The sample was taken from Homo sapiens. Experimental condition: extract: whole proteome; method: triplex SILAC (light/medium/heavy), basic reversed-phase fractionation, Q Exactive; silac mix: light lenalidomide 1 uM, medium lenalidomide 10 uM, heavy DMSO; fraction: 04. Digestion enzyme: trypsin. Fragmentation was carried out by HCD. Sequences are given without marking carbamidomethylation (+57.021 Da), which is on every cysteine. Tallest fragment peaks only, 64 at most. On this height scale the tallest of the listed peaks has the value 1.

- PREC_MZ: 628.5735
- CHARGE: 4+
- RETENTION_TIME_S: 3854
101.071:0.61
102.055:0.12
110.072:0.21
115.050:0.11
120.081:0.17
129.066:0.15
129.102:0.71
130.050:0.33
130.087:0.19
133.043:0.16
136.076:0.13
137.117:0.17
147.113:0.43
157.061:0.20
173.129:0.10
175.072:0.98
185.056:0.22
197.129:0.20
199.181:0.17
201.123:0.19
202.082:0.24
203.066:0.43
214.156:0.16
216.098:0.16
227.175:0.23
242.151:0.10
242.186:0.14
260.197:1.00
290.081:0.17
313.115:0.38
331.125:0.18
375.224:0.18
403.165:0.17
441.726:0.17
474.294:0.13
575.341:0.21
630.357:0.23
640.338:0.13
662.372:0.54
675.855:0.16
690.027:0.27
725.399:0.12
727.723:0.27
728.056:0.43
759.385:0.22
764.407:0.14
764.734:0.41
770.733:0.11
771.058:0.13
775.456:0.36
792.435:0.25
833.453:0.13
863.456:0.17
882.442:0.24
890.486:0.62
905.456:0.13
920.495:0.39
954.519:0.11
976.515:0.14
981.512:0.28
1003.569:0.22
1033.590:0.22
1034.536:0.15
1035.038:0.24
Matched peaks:
101.071,Q immonium
102.055,E immonium
129.102,y1-H2O
130.087,y1-NH3
133.043,C(cam) immonium
136.076,Y immonium
147.113,y1
173.129,int(LS-CO)
175.072,a2
185.056,b2-H2O
201.123,int(LS)
203.066,b2
214.156,int(QI-CO)
216.098,int(SQ)
242.151,int(QI)
242.186,y2-H2O
260.197,y2
290.081,int(CE)
313.115,b3-H2O
331.125,b3
375.224,y3
403.165,int(ICE)
474.294,y4
575.341,y5
662.372,y6
690.027,y17³⁺
727.723,y18³⁺
728.056,y18³⁺+i
775.456,y7
833.453,y14²⁺
890.486,y8
954.519,y16²⁺
1003.569,y9
1034.536,y17²⁺
1035.038,y17²⁺+i
Likeliest peptide: DSQICELKYDKQIDLSTVDLK (99%)
Mods: only the fixed ones; Molecular formula: C108H179N27O39S; Monoisotopic mass: 2510.2574 Da; Matched intensity: 65%; From protein: Mesencephalic astrocyte-derived neurotrophic factor (MANF, P55145); Protein's organism: Homo sapiens; Neutral mass: 2510.265 Da